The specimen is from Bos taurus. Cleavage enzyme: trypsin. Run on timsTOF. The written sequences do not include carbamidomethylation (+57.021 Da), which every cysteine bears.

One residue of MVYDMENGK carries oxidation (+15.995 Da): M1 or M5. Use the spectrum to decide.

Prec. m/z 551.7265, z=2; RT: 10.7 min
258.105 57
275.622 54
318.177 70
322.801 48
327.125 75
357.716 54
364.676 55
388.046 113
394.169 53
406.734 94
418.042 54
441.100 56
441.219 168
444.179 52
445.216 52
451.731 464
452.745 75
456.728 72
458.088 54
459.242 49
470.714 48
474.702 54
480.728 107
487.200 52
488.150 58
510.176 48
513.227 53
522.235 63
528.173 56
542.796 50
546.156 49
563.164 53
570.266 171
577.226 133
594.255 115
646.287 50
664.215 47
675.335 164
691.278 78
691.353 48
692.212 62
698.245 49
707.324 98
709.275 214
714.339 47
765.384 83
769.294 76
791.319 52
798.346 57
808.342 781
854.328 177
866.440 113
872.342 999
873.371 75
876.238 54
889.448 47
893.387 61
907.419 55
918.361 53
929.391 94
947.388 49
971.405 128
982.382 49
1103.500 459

What is seen for y6 at 709.275, y7 at 872.342 and y8 at 971.405 fits M5 and does not fit M1. So it is M5: MVYDM[+15.9949]ENGK.

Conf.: secure, 99%
Annotated peaks: y3 = 318.18, y5-NH3 = 577.23, y5 = 594.26, y6-H2O = 691.28, y6 = 709.28, y7-CH4SO = 808.34, y7-H2O = 854.33, y7 = 872.34, y8 = 971.41